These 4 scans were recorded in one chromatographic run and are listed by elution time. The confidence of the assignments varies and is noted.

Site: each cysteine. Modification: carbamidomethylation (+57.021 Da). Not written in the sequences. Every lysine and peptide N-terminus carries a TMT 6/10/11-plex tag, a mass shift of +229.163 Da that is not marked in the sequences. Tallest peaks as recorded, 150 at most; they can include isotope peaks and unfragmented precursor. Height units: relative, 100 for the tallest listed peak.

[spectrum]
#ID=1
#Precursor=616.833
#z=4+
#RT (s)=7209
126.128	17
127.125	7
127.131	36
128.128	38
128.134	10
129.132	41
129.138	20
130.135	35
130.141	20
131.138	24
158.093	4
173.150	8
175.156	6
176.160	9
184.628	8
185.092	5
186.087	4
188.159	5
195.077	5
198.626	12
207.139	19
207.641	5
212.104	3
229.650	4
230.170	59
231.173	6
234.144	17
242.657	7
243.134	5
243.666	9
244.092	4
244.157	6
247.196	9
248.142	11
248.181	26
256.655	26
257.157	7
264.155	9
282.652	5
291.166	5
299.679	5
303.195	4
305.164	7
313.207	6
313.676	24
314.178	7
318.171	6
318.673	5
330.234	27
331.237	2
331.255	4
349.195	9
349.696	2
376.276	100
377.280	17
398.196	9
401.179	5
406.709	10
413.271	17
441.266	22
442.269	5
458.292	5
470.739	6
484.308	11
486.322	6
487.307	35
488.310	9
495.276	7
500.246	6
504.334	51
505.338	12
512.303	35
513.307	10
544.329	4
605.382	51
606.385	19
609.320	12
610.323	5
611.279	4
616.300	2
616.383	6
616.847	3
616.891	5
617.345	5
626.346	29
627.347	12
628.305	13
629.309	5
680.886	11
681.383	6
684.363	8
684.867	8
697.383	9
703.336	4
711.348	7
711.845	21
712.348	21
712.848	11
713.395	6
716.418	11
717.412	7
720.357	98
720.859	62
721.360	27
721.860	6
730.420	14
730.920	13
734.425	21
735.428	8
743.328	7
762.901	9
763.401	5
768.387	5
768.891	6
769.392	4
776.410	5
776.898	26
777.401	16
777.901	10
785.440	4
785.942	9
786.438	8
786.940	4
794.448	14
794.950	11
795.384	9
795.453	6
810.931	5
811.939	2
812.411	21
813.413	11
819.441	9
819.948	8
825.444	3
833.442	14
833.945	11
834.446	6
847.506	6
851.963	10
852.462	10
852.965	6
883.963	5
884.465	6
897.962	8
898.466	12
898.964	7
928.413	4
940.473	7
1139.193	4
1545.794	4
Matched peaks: 376.28 -> y1; 504.33 -> y2; 605.38 -> y3; 303.20 -> y3 2+; 734.43 -> y4; 847.51 -> y5; 680.89 -> y9 2+; 730.42 -> y10 2+; 794.45 -> y11 2+; 851.96 -> y12 2+; 486.32 -> y2-H2O; 487.31 -> y2-NH3; 244.16 -> y2-NH3 2+; 716.42 -> y4-H2O; 785.44 -> y11-H2O 2+; 785.94 -> y11-NH3 2+; 441.27 -> b2-CH4SO; 512.30 -> b3-CH4SO; 626.35 -> b4-CH4SO; 697.38 -> b5-CH4SO; 812.41 -> b6-CH4SO; 940.47 -> b7-CH4SO; 401.18 -> internal ERD; 500.25 -> internal VERD; 230.17 -> whole tag; 126.13 -> tag reporter; 127.13 -> tag reporter; 127.13 -> tag reporter; 128.13 -> tag reporter; 128.13 -> tag reporter; 129.13 -> tag reporter; 129.14 -> tag reporter; 130.14 -> tag reporter; 130.14 -> tag reporter; 131.14 -> tag reporter; 231.17 -> whole tag isotope; 377.28 -> y1 isotope; 442.27 -> b2-CH4SO isotope; 488.31 -> y2-NH3 isotope; 505.34 -> y2 isotope; 513.31 -> b3-CH4SO isotope; 606.39 -> y3 isotope; 627.35 -> b4-CH4SO isotope; 681.38 -> y9 2+ isotope; 730.92 -> y10 2+ isotope; 735.43 -> y4 isotope; 786.44 -> y11-NH3 2+ isotope; 786.94 -> y11-NH3 2+ 2nd isotope; 794.95 -> y11 2+ isotope; 795.45 -> y11 2+ 2nd isotope; 813.41 -> b6-CH4SO isotope; 852.46 -> y12 2+ isotope; 852.97 -> y12 2+ 2nd isotope
Candidate: M(ox)QANADQVERDILETQK picked at isotope +1
Certainty: highly likely, 85%
Mods: oxidation on M1; Formula: C97[13C]8H177N27[15N]2O36S; Protein match: Envoplakin (EVPL, Q92817); Residues the ladder does not order: M1-A5, E9-I12

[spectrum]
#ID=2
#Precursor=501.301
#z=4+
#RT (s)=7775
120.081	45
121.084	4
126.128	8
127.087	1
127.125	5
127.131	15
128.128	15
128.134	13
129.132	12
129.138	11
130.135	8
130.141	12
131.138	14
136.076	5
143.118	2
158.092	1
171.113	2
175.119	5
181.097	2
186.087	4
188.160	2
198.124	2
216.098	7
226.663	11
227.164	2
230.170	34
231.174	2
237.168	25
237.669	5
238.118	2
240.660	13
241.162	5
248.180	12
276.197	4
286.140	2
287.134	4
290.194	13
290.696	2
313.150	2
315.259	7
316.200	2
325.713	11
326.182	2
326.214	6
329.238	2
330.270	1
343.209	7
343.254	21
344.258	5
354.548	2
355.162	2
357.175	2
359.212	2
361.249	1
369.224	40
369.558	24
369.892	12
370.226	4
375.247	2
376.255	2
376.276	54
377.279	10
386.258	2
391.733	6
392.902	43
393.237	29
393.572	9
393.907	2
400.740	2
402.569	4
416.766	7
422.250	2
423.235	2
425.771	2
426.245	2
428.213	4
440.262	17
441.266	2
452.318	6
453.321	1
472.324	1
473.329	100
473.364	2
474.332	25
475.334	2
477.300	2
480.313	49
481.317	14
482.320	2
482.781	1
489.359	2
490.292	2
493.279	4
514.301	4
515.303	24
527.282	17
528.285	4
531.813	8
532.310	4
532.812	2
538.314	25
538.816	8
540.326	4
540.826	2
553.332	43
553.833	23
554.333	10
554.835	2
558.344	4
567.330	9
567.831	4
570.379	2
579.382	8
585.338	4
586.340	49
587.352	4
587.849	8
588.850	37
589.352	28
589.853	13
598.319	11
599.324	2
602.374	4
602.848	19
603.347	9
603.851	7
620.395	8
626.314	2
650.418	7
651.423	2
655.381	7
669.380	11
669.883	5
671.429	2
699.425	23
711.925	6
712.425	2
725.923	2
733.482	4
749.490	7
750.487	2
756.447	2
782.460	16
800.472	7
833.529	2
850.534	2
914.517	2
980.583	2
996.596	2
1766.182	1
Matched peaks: 376.28 -> y1; 473.33 -> y2; 237.17 -> y2 2+; 620.40 -> y3; 733.48 -> y4; 343.25 -> b1; 480.31 -> b2; 240.66 -> b2 2+; 579.38 -> b3; 290.19 -> b3 2+; 650.42 -> b4; 325.71 -> b4 2+; 749.49 -> b5; 375.25 -> b5 2+; 850.53 -> b6; 425.77 -> b6 2+; 490.29 -> b7 2+; 416.77 -> b6-H2O 2+; 315.26 -> a1; 452.32 -> a2; 120.08 -> imm. F; 230.17 -> whole tag; 126.13 -> tag reporter; 127.13 -> tag reporter; 127.13 -> tag reporter; 128.13 -> tag reporter; 128.13 -> tag reporter; 129.13 -> tag reporter; 129.14 -> tag reporter; 130.14 -> tag reporter; 130.14 -> tag reporter; 131.14 -> tag reporter; 121.08 -> imm. F isotope; 231.17 -> whole tag isotope; 237.67 -> y2 2+ isotope; 241.16 -> b2 2+ isotope; 290.70 -> b3 2+ isotope; 326.21 -> b4 2+ isotope; 344.26 -> b1 isotope; 377.28 -> y1 isotope; 453.32 -> a2 isotope; 474.33 -> y2 isotope; 475.33 -> y2 2nd isotope; 481.32 -> b2 isotope; 482.32 -> b2 2nd isotope; 651.42 -> b4 isotope; 750.49 -> b5 isotope
Candidate: IHVAVTEM(ox)AALFPK picked at isotope +1
Certainty: highly likely, 90%
Mods: oxidation on M8; Formula: C87[13C]8H155N19[15N]2O23S; Protein match: ARF GTPase-activating protein GIT2 (GIT2, Q14161); Residues the ladder does not order: M8-A10

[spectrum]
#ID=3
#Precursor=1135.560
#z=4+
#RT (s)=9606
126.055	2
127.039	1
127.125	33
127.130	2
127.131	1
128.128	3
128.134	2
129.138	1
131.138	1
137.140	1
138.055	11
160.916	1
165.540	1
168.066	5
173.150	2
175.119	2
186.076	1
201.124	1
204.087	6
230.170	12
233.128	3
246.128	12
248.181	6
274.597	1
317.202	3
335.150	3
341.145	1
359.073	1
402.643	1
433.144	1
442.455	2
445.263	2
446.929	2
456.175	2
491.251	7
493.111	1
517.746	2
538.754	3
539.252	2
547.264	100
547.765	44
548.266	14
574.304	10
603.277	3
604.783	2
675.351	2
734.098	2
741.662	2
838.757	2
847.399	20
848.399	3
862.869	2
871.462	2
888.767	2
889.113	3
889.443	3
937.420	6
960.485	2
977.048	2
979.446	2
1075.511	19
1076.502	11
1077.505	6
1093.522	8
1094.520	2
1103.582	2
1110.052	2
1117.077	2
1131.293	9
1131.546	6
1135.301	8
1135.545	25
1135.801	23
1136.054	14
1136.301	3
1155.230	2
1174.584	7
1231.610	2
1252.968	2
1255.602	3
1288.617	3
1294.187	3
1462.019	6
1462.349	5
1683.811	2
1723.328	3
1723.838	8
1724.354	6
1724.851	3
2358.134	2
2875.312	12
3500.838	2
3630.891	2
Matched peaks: 175.12 -> y1; 335.15 -> y2; 491.25 -> y3; 246.13 -> y3 2+; 1093.52 -> y8; 547.26 -> y8 2+; 604.78 -> y9 2+; 888.77 -> y19 3+; 1155.23 -> y27 3+; 317.20 -> b1; 445.26 -> b2; 574.30 -> b3; 675.35 -> b4; 847.40 -> b6; 960.49 -> b7; 1075.51 -> b8; 1174.58 -> b9; 1231.61 -> b10; 1288.62 -> b11; 1294.19 -> b20 2+; 1723.33 -> b27 2+; 979.45 -> y7-NH3; 538.75 -> y8-NH3 2+; 1723.84 -> y27-NH3 2+; 1135.30 -> p 4+; 603.28 -> internal PYLND; 230.17 -> whole tag; 127.13 -> tag reporter; 127.13 -> tag reporter; 127.13 -> tag reporter; 128.13 -> tag reporter; 128.13 -> tag reporter; 129.14 -> tag reporter; 131.14 -> tag reporter; 539.25 -> y8-NH3 2+ isotope; 547.77 -> y8 2+ isotope; 548.27 -> y8 2+ 2nd isotope; 848.40 -> b6 isotope; 1094.52 -> y8 isotope; 1135.55 -> p 4+ isotope; 1135.80 -> p 4+ 2nd isotope; 1136.05 -> p 4+ 3rd isotope; 1724.35 -> y27-NH3 2+ isotope; 1724.85 -> y27-NH3 2+ 2nd isotope
Candidate: SQETGDLDVGGLQETDKIIEVEEEQEDPYLNDRCR picked at isotope +1
Certainty: more likely than not, 75%
Other contenders: SQETGDLDVGGLQETDKIIEVEEEQ(deam)EDPYLNDRCR, less likely, 15%
Protein match: Fibulin-1 (FBLN1, P23142)

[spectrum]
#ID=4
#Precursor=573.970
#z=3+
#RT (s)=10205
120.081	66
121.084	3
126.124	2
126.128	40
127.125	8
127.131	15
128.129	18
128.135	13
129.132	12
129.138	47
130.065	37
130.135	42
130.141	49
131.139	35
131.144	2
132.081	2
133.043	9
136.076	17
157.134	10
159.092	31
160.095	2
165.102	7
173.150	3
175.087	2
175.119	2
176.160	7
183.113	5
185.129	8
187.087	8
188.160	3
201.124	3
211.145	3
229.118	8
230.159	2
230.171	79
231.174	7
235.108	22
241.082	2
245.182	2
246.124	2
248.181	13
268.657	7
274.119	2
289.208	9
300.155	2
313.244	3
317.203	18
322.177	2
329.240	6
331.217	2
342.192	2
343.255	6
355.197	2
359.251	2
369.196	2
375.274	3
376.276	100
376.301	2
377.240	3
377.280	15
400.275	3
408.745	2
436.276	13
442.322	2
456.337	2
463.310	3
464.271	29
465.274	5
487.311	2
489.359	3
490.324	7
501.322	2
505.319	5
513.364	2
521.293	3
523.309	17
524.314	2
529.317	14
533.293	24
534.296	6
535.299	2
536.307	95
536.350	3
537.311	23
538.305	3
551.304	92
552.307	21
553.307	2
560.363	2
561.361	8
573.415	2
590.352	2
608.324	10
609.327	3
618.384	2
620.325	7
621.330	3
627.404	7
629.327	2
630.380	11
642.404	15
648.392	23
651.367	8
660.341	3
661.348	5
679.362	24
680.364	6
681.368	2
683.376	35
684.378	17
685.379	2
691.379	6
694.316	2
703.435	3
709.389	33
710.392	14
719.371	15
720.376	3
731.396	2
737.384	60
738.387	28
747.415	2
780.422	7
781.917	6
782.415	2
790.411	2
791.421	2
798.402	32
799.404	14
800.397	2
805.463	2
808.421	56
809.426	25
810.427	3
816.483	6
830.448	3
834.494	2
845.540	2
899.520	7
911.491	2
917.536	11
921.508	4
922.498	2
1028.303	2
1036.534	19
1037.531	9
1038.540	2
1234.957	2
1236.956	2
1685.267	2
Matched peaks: 376.28 -> y1; 536.31 -> y2; 268.66 -> y2 2+; 683.38 -> y3; 342.19 -> y3 2+; 798.40 -> y4; 911.49 -> y5; 317.20 -> b1; 464.27 -> b2; 551.30 -> b3; 737.38 -> b4; 808.42 -> b5; 921.51 -> b6; 1036.53 -> b7; 359.25 -> y1-NH3; 533.29 -> b3-H2O; 719.37 -> b4-H2O; 790.41 -> b5-H2O; 289.21 -> a1; 436.28 -> a2; 523.31 -> a3; 709.39 -> a4; 780.42 -> a5; 157.13 -> internal AL-CO; 185.13 -> internal AL; 201.12 -> internal LD-CO; 229.12 -> internal LD; 235.11 -> internal FS; 246.12 -> internal SW-CO; 274.12 -> internal SW; 300.16 -> internal ALD; 120.08 -> imm. F; 133.04 -> imm. C(cam); 159.09 -> imm. W; 230.17 -> whole tag; 126.12 -> tag reporter; 126.13 -> tag reporter; 127.13 -> tag reporter; 127.13 -> tag reporter; 128.13 -> tag reporter; 128.14 -> tag reporter; 129.13 -> tag reporter; 129.14 -> tag reporter; 130.14 -> tag reporter; 130.14 -> tag reporter; 131.14 -> tag reporter; 131.14 -> tag reporter; 121.08 -> imm. F isotope; 160.10 -> imm. W isotope; 231.17 -> whole tag isotope; 377.28 -> y1 isotope; 465.27 -> b2 isotope; 524.31 -> a3 isotope; 534.30 -> b3-H2O isotope; 535.30 -> b3-H2O 2nd isotope; 537.31 -> y2 isotope; 552.31 -> b3 isotope; 553.31 -> b3 2nd isotope; 684.38 -> y3 isotope; 685.38 -> y3 2nd isotope; 710.39 -> a4 isotope; 720.38 -> b4-H2O isotope; 738.39 -> b4 isotope; 791.42 -> b5-H2O isotope; 799.40 -> y4 isotope; 809.43 -> b5 isotope; 810.43 -> b5 2nd isotope; 1037.53 -> b7 isotope; 1038.54 -> b7 2nd isotope
Candidate: SFSWALDFCK picked at isotope +1
Certainty: almost certain, 99%
Mods: only the fixed ones; Formula: C75[13C]8H121N15[15N]2O20S; Protein match: 3-galactosyl-N-acetylglucosaminide 4-alpha-L-fucosyltransferase FUT3 (FUT3, P21217); Residues the ladder does not order: none

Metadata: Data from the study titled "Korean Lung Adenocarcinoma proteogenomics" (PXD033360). The sample originates from Homo sapiens. Experimental condition: material: lung tissue; clinical group: never-smoker lung adenocarcinoma without EGFR or ALK alteration; extract: tryptic peptides, high-pH reversed-phase fraction, global proteome; fraction: 23. Proteolytic enzyme: trypsin. Peptides were fragmented with HCD and the spectra were recorded on Q Exactive.